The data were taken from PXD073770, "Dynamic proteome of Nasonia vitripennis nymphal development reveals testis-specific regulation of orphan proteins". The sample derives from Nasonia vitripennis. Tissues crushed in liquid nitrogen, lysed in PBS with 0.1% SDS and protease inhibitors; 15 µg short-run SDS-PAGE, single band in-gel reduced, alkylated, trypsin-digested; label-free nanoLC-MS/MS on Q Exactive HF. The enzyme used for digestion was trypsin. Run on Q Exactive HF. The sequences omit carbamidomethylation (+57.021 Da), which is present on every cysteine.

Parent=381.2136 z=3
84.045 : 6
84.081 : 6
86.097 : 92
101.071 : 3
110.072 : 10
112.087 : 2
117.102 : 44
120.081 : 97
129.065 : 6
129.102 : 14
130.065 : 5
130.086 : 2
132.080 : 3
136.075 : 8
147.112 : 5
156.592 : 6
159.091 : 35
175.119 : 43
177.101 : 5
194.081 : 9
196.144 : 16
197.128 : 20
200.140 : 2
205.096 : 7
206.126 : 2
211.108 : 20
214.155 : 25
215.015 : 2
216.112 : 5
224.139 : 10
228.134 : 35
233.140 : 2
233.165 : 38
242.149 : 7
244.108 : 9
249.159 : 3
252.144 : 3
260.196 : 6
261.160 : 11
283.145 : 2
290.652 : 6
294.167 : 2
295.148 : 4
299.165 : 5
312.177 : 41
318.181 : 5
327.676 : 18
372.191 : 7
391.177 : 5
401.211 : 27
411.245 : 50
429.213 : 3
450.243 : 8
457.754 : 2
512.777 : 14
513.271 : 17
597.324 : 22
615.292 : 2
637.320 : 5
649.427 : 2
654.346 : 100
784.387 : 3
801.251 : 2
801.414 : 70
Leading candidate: VQIFGWVHR
Confidence in the match: firm
Mods: none; Theoretical neutral mass: 1140.6192 Da; Explained intensity: 81%; Cleavages seen: 7 of 8; Protein's organism: Nasonia vitripennis; Neutral mass: 1140.619 Da
Annotation:
84.045 : 6 [imm. Q-NH3]
84.081 : 6 [?]
86.097 : 92 [imm. L/I]
101.071 : 3 [imm. Q]
110.072 : 10 [imm. H]
112.087 : 2 [imm. R-NH3]
117.102 : 44 [?]
120.081 : 97 [imm. F]
129.065 : 6 [?]
129.102 : 14 [?]
130.065 : 5 [?]
130.086 : 2 [?]
132.080 : 3 [?]
136.075 : 8 [?]
147.112 : 5 [?]
156.592 : 6 [y2++]
159.091 : 35 [imm. W]
175.119 : 43 [y1]
177.101 : 5 [int(FG-CO)]
194.081 : 9 [?]
196.144 : 16 [?]
197.128 : 20 [?]
200.140 : 2 [a2]
205.096 : 7 [int(FG)]
206.126 : 2 [y3++]
211.108 : 20 [b2-NH3]
214.155 : 25 [int(QI-CO)]
215.015 : 2 [?]
216.112 : 5 [int(GW-CO)]
224.139 : 10 [?]
228.134 : 35 [b2]
233.140 : 2 [?]
233.165 : 38 [int(IF-CO)]
242.149 : 7 [int(QI)]
244.108 : 9 [int(GW)]
249.159 : 3 [?]
252.144 : 3 [?]
260.196 : 6 [?]
261.160 : 11 [int(IF)]
283.145 : 2 [?]
290.652 : 6 [y4-NH3++]
294.167 : 2 [y2-H2O]
295.148 : 4 [y2-NH3]
299.165 : 5 [y4++]
312.177 : 41 [y2]
318.181 : 5 [int(IFG)]
327.676 : 18 [y5++]
372.191 : 7 [?]
391.177 : 5 [int(FGW)]
401.211 : 27 [y6++]
411.245 : 50 [y3]
429.213 : 3 [?]
450.243 : 8 [?]
457.754 : 2 [y7++]
512.777 : 14 [?]
513.271 : 17 [y8-NH3++]
597.324 : 22 [y4]
615.292 : 2 [?]
637.320 : 5 [y5-NH3]
649.427 : 2 [?]
654.346 : 100 [y5]
784.387 : 3 [y6-NH3]
801.251 : 2 [?]
801.414 : 70 [y6]